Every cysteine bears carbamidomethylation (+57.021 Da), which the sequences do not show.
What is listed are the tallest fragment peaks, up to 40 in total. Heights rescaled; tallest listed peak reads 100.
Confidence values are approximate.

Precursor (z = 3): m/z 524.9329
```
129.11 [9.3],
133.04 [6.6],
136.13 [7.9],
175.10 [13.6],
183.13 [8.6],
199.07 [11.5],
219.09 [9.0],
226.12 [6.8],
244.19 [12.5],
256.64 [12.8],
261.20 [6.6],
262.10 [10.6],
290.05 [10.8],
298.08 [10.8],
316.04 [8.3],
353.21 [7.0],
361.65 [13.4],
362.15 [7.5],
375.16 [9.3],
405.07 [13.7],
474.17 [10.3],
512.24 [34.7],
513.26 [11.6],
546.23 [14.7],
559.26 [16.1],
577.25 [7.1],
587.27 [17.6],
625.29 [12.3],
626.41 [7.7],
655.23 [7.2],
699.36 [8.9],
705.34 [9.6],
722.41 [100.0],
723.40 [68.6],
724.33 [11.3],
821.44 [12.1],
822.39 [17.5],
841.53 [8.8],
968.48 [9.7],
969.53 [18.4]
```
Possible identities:
1) CEDSLFVPLHTVR	99%
Precursor error: +0.2 ppm
Bond coverage: 9 of 12
From protein: Ribonuclease J (rnj, Q118P1)
Precursor neutral mass: 1571.777 Da
Residues the ladder does not order: C1-E2, S4-L5, T11-V12
Ions assigned:
y1+	175.10
y3+	375.16
y4+	512.24
y4++	256.64
y5+	625.29
y6+	722.41
y6++	361.65
y7+	821.44
y8+	968.48
b2+	290.05
b3+	405.07
y6-NH3+	705.34
b5-H2O+	587.27
a1+	133.04
a2+	262.10
a5+	577.25
y4+ 13C	513.26

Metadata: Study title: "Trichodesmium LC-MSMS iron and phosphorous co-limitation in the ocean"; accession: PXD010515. Origin (species): Trichodesmium erythraeum IMS101. Conditions of this sample: strain: IMS101. Protein cleavage by trypsin. The mass spectrometer used for acquisition was Orbitrap Fusion. Fragment masses are of low resolution, good to about 0.5 m/z.